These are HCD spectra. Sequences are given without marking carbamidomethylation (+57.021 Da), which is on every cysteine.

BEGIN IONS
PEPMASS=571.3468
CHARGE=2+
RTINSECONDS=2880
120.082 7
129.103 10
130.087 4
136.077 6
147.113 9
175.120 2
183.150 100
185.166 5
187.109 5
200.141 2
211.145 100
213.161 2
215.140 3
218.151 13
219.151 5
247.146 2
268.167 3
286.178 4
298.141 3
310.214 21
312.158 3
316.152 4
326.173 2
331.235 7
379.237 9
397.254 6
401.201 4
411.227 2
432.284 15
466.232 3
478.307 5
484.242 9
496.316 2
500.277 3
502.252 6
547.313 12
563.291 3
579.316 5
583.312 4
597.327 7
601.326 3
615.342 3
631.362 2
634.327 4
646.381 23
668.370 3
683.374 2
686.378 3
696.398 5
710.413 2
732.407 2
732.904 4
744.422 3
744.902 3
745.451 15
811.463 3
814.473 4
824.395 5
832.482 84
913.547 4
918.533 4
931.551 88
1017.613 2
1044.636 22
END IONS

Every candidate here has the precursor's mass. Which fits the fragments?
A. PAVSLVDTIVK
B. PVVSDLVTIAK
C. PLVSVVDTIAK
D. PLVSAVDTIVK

C, namely PLVSVVDTIAK.

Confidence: 0.99
Identified fragments:
129.103,y1-H2O
130.087,y1-NH3
147.113,y1
183.150,a2
185.166,internal LV-CO
187.109,internal VS
200.141,y2-H2O
211.145,b2
213.161,internal LV
215.140,internal TI
218.151,y2
268.167,internal VSV-H2O
286.178,internal VSV
298.141,internal VDT-H2O
310.214,b3
316.152,internal VDT
331.235,y3
379.237,b4-H2O
432.284,y4
478.307,b5-H2O
496.316,b5
547.313,y5
646.381,y6
710.413,b7
745.451,y7
811.463,b8
814.473,y8-H2O
832.482,y8
913.547,y9-H2O
931.551,y9
1044.636,y10